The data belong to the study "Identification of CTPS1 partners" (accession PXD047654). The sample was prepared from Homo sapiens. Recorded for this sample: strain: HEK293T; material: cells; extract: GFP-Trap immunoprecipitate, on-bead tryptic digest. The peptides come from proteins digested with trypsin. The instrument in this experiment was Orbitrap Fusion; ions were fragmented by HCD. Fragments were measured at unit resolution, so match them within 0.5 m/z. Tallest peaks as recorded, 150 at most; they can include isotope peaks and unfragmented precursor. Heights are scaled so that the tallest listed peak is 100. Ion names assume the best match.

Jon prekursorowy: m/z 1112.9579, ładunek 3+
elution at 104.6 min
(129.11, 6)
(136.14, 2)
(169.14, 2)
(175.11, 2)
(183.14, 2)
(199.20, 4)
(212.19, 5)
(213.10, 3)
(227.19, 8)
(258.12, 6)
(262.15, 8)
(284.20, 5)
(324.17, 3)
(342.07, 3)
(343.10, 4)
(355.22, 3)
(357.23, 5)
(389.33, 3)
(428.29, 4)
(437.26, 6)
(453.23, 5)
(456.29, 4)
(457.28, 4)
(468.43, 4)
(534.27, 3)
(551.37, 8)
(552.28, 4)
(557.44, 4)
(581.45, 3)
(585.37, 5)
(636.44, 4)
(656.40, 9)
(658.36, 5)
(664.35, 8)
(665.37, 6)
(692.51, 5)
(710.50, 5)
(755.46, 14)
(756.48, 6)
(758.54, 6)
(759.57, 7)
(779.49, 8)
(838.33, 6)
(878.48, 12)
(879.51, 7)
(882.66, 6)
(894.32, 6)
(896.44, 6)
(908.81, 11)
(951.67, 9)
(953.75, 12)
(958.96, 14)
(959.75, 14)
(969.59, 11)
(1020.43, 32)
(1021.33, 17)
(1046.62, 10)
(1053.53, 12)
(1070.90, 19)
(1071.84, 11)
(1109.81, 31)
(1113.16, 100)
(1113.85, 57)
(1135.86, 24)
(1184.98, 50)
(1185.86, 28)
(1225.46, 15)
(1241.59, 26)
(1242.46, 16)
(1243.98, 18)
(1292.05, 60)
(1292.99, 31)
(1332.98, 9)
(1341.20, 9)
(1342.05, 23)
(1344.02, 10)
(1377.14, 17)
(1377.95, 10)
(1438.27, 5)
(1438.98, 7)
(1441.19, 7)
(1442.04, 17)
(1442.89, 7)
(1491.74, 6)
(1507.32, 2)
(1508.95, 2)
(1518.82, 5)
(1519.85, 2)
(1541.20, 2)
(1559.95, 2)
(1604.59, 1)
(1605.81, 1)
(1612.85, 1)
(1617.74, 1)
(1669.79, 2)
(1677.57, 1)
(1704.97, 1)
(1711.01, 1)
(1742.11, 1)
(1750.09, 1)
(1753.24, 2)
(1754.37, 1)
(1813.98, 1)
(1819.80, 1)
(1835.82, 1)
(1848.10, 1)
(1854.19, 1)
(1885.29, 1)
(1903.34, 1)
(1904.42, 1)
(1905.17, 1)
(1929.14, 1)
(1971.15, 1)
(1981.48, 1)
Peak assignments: {"175.11": "y1 +R", "758.54": "y14^2+", "1020.43": "y19^2+", "1070.90": "y20^2+ +T", "1184.98": "y22^2+ +VE", "1241.59": "y23^2+ +I", "1292.05": "y24^2+ +T", "1341.20": "y25^2+ +V", "1377.14": "y26^2+ +A", "1441.19": "y27^2+ +E", "258.12": "b2 +KE", "357.23": "b3 +V", "456.29": "b4 +V", "585.37": "b5 +E", "656.40": "b6 +A", "755.46": "b7 +V", "969.59": "b9 +TI", "581.45": "y5-NH3", "838.33": "b8-H2O", "951.67": "b9-H2O", "428.29": "a4", "136.14": "Y immonium", "756.48": "b7 isotope"}
Best match: KEVVEAVTIVETPPMVVVGIVGYVETPRGLR - 0.90
Mods: none
Calculated mass: 3335.8527 Da
Precursor error: -0.2 ppm
Explained intensity: 30%
Bonds covered: 12 of 30
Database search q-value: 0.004
Protein match: Large ribosomal subunit protein uL3 (RPL3, P39023)
Location: 70-100
Measured neutral mass: 3335.852 Da
Stretches of unproven order: K1-E2, V10-E11, P13-V17, V18-L30